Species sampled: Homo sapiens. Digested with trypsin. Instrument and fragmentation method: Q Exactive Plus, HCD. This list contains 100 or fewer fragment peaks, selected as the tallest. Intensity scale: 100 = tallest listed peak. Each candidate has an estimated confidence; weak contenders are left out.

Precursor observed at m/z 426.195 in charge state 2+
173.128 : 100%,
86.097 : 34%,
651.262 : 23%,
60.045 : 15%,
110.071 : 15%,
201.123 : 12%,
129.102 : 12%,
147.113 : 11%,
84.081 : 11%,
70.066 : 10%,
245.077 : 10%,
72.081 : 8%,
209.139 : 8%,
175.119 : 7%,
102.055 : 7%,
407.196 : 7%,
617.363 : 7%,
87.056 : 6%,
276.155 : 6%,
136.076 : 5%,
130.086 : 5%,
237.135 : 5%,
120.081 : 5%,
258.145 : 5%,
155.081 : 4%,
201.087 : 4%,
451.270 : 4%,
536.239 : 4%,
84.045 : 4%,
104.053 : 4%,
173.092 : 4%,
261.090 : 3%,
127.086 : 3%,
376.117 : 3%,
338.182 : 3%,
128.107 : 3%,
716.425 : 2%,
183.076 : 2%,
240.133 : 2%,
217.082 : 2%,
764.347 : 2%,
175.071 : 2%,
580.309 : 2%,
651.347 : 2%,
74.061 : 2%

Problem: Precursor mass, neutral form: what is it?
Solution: Mass (neutral) 850.375 Da, computed as (m/z − 1.00728) × 2.

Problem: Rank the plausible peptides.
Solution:
  SLDEMEK	very high

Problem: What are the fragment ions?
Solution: 147.113 y1, 276.155 y2, 407.196 y3, 536.239 y4, 651.262 y5, 764.347 y6, 201.123 b2, 129.102 y1-H2O, 130.086 y1-NH3, 258.145 y2-H2O, 60.045 a1, 173.128 a2, 217.082 int(DE-CO), 245.077 int(DE), 261.090 int(EM), 376.117 int(DEM), 84.045 E-H2O immonium, 84.081 K-NH3 immonium, 86.097 L/I immonium, 102.055 E immonium, 104.053 M immonium

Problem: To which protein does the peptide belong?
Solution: Splicing factor, proline- and glutamine-rich (SFPQ, P23246), residues 496 to 502.